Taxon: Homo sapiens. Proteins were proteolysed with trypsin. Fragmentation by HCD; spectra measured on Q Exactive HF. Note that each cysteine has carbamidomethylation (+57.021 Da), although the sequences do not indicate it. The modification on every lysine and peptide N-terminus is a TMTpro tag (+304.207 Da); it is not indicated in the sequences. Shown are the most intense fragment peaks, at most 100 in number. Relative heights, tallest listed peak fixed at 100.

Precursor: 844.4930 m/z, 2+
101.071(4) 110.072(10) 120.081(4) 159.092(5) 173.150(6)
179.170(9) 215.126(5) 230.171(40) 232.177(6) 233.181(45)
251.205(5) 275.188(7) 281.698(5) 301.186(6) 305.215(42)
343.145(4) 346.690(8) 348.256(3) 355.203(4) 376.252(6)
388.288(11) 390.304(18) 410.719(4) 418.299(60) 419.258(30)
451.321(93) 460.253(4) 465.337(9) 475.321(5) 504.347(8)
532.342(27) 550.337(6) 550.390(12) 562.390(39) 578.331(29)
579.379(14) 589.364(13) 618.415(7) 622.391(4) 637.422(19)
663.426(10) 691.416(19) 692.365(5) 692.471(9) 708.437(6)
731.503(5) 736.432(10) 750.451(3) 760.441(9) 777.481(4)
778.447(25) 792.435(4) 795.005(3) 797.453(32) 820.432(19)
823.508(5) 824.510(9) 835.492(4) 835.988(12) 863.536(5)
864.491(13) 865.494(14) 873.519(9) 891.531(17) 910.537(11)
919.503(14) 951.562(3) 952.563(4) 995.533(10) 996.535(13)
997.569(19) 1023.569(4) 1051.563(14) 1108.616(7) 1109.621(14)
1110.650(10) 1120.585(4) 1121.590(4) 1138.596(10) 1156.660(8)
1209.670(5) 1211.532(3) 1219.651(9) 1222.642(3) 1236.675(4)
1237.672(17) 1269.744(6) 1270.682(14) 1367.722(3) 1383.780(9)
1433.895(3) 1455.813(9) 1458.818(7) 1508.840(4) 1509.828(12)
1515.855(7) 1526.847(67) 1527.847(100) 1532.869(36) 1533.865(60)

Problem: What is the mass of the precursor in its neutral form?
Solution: In daltons, 1686.971, from (m/z − 1.00728) × 2.

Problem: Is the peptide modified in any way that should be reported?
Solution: No, none to report.

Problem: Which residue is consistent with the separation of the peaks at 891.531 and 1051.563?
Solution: The residue mass of cysteine (C) with carbamidomethylation is 160.031, which matches the gap of 160.032.

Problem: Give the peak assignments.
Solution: 451.321 y1, 550.390 y2, 637.422 y3, 797.453 y4, 910.537 y5, 997.569 y6, 1110.650 y7, 1270.682 y8, 418.299 b1, 578.331 b2, 691.416 b3, 778.447 b4, 891.531 b5, 1051.563 b6, 1138.596 b7, 1237.672 b8, 760.441 b4-H2O, 873.519 b5-H2O, 1120.585 b7-H2O, 1219.651 b8-H2O, 390.304 a1, 550.337 a2, 663.426 a3, 750.451 a4, 863.536 a5, 1023.569 a6, 1209.670 a8, 835.492 precursor-H2O 2+, 305.215 intact tag, 1121.590 b7-H2O isotope

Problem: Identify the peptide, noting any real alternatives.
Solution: LCLSICSVK
Chance of being right: 99%

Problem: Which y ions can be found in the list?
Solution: y1, y2, y3, y4, y5, y6, y7 and y8.

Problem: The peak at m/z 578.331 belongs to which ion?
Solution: m/z 578.331, ion b2, the first 2 residues (LC), charge 1+.

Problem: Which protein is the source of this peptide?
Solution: Phosphatidylinositol 4,5-bisphosphate 3-kinase catalytic subunit alpha isoform (PIK3CA, P42336), residues 402 to 410.

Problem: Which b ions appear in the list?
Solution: b1, b2, b3, b4, b5, b6, b7 and b8.